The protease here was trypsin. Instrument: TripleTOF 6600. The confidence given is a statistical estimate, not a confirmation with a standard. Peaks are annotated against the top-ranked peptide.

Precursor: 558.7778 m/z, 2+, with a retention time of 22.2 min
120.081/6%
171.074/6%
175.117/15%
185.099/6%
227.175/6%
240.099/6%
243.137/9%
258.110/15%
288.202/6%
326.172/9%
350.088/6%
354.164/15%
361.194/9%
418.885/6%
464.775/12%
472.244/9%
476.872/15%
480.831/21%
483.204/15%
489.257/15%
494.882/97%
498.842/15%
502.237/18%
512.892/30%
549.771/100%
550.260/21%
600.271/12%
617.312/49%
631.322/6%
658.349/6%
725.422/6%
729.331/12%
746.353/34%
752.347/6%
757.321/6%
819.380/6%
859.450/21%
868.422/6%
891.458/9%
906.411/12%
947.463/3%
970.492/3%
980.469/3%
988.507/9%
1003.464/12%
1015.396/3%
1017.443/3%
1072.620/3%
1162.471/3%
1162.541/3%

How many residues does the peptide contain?
8 amino acid residues.

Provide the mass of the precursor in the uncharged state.
1115.541 Da; that is (m/z − 1.00728) times 2.

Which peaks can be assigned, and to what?
175.117 is y1 +R; 361.194 is y2 +W; 489.257 is y3 +Q; 617.312 is y4 +Q; 746.353 is y5 +E; 859.450 is y6 +I; 258.110 is b2 +QE; 729.331 is y5-NH3; 970.492 is y7-H2O; 240.099 is b2-H2O; 354.164 is b3-NH3; 483.204 is b4-NH3; 549.771 is parent-H2O++; 550.260 is parent-NH3++

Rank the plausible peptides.
  QEIEQQWR 99%